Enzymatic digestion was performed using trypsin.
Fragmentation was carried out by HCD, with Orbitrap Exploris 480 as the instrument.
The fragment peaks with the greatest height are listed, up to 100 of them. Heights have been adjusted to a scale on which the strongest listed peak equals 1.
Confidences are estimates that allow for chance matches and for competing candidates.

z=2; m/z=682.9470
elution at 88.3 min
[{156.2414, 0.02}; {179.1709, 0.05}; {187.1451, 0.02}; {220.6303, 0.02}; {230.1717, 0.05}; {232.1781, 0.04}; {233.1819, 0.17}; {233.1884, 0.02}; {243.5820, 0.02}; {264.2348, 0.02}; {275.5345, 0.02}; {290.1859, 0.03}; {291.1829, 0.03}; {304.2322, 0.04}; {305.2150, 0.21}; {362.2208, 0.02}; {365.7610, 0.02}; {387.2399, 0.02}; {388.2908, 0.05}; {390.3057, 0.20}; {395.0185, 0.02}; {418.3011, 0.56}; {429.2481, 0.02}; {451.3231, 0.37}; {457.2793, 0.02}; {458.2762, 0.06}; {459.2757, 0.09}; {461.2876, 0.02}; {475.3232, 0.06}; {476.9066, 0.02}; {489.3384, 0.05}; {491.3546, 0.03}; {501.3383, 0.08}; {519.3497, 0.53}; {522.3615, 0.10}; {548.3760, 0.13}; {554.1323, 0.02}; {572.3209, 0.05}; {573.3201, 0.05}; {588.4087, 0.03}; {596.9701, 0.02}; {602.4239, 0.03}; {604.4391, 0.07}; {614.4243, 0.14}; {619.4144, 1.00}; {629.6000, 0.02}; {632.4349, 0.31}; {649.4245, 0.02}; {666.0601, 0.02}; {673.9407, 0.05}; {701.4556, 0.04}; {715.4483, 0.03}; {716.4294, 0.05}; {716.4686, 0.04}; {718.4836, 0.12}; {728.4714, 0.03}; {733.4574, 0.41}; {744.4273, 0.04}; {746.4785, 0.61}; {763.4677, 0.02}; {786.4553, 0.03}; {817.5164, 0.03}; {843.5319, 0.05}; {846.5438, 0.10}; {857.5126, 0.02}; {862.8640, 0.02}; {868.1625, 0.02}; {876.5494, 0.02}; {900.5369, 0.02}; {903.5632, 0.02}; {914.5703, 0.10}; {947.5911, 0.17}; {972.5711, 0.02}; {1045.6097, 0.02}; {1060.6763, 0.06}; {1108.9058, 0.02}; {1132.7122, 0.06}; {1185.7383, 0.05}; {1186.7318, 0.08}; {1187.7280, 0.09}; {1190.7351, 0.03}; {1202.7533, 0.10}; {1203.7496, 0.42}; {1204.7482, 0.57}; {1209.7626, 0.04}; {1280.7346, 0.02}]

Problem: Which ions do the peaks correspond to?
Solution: 305.2150 [cleaved tag] | 390.3057 [a1] | 418.3011 [b1] | 451.3231 [y1] | 489.3384 [b2] | 548.3760 [y2] | 602.4239 [b3] | 649.4245 [y3] | 673.9407 [p-H2O++] | 716.4686 [b4] | 763.4677 [y4] | 817.5164 [b5] | 876.5494 [y5] | 914.5703 [b6] | 947.5911 [y6]

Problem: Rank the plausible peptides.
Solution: [TMTpro]-LALNTPK[TMTpro]
ID confidence: almost certain, 99%

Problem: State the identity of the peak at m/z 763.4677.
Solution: The ion y4 gives the peak at m/z 763.4677; it corresponds to the last 4 residues (NTPK), charge 1+.

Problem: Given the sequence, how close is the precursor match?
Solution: Calculation gives m/z 682.9415, hence an error of +8.1 ppm.

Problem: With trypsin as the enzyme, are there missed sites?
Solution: It has none.